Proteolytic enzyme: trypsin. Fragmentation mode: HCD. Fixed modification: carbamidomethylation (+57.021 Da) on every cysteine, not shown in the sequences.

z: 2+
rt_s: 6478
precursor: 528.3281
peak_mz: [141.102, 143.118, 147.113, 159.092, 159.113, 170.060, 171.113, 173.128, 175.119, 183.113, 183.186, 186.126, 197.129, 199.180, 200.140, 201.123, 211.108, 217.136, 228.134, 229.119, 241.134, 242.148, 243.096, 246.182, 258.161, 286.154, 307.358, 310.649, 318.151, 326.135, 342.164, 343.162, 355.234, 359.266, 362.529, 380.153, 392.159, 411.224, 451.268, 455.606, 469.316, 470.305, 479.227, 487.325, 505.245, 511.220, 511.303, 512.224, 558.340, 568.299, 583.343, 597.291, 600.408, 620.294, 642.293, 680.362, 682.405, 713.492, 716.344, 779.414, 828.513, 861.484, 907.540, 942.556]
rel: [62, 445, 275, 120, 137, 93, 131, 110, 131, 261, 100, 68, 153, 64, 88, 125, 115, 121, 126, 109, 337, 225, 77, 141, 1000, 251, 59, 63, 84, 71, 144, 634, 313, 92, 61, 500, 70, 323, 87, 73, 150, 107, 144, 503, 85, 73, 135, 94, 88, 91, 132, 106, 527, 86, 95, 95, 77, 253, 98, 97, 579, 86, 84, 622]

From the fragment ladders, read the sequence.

In neutral form, the 2+ precursor at m/z 528.3281 has a mass of 1054.642 Da.

y ladder, starting at 19.018 for water plus a proton, read from the C-terminus:
y1 147.113: +128.095 = K
y2 246.182: +99.069 = V
y3 359.266: +113.084 = L/I
y4 487.325: +128.059 = Q
y5 600.408: +113.083 = L/I
y6 713.492: +113.084 = L/I
y7 828.513: +115.021 = D
y8 942.556: +114.043 = N
Interval from the last y ion to the full peptide (MH+): 113.09 = L/I

b ladder, starting at 1.007 for a proton, read from the N-terminus:
b2 228.134: +227.127 = a gap that may be A + R, or L/I + N, or Q + V (this step gives no order)
b3 343.162: +115.028 = D

Peptide: INDLIQLVK | calculated mass: 1054.639 Da. Caveat: nothing in these steps tells L from I.

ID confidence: secure, 99%
Peak annotations:
y1: 147.113
a2: 200.140
b2-17: 211.108
b2: 228.134
y2: 246.182
b3-17: 326.135
b3: 343.162
LIQ internal: 355.234
y3: 359.266
y4-18: 469.316
y4: 487.325
y5: 600.408
b6-17: 680.362
y6: 713.492
y7: 828.513
y8: 942.556